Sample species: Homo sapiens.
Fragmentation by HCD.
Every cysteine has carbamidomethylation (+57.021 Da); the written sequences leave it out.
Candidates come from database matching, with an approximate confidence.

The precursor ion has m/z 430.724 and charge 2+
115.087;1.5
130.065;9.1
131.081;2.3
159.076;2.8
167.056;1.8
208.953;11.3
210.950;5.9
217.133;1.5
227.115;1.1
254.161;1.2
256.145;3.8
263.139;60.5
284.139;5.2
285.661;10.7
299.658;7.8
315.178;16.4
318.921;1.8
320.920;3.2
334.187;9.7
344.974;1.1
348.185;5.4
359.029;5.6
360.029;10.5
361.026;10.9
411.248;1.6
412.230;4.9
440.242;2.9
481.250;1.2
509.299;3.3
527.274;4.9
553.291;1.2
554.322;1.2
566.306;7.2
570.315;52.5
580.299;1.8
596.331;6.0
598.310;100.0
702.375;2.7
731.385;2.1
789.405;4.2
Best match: ASRPWPF
Conf.: 99%
Not ruled out: none close
Molecular formula: C42H57N11O9
Share of listed intensity explained: 72%
Taxon: Homo sapiens
Neutral mass: 859.433 Da
Order taken from the database: none
Ions assigned:
115.087;1.5 = n/a
130.065;9.1 = n/a
131.081;2.3 = a(2)
159.076;2.8 = b(2)
167.056;1.8 = n/a
208.953;11.3 = n/a
210.950;5.9 = n/a
217.133;1.5 = n/a
227.115;1.1 = n/a
254.161;1.2 = internal RP
256.145;3.8 = internal PW-CO
263.139;60.5 = y(2)
284.139;5.2 = internal PW
285.661;10.7 = n/a
299.658;7.8 = b(5) 2+
315.178;16.4 = b(3)
318.921;1.8 = n/a
320.920;3.2 = n/a
334.187;9.7 = n/a
344.974;1.1 = n/a
348.185;5.4 = b(6) 2+
359.029;5.6 = n/a
360.029;10.5 = n/a
361.026;10.9 = n/a
411.248;1.6 = n/a
412.230;4.9 = b(4)
440.242;2.9 = internal RPW
481.250;1.2 = n/a
509.299;3.3 = n/a
527.274;4.9 = internal SRPW
553.291;1.2 = n/a
554.322;1.2 = n/a
566.306;7.2 = n/a
570.315;52.5 = a(5)
580.299;1.8 = b(5)-H2O
596.331;6.0 = n/a
598.310;100.0 = b(5)
702.375;2.7 = y(5)
731.385;2.1 = n/a
789.405;4.2 = y(6)